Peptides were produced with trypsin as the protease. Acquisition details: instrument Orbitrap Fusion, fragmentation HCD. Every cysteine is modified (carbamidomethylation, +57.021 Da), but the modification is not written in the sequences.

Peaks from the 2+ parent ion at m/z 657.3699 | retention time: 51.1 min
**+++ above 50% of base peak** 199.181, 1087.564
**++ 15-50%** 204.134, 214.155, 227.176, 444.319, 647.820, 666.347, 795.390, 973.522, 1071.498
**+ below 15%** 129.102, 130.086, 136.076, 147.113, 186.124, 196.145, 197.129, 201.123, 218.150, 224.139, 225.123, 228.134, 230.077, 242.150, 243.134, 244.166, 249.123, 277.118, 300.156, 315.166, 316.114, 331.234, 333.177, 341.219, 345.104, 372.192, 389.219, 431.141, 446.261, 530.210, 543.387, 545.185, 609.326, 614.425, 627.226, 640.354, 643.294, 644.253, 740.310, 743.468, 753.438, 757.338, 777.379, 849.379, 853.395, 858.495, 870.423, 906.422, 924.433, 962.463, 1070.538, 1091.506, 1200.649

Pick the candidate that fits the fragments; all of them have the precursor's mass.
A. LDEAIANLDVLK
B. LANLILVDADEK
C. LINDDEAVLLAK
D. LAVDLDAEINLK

Answer: C (LINDDEAVLLAK).

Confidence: 0.99
Peak labels: y1 +K (147.113); y2 +A (218.150); y3 +L (331.234); y4 +L (444.319); y5 +V (543.387); y6 +A (614.425); y7 +E (743.468); y8 +D (858.495); y9 +D (973.522); y10 +N (1087.564); y11 +I (1200.649); b2 +LI (227.176); b3 +N (341.219); b8 (870.423); y1-H2O (129.102); y1-NH3 (130.086); y2-NH3 (201.123); y10-NH3 (1070.538); b8-NH3 (853.395); a2 (199.181); IN internal (228.134); ND internal (230.077); EAV internal (300.156); DEA internal (316.114); NDD internal (345.104); DDEA internal (431.141)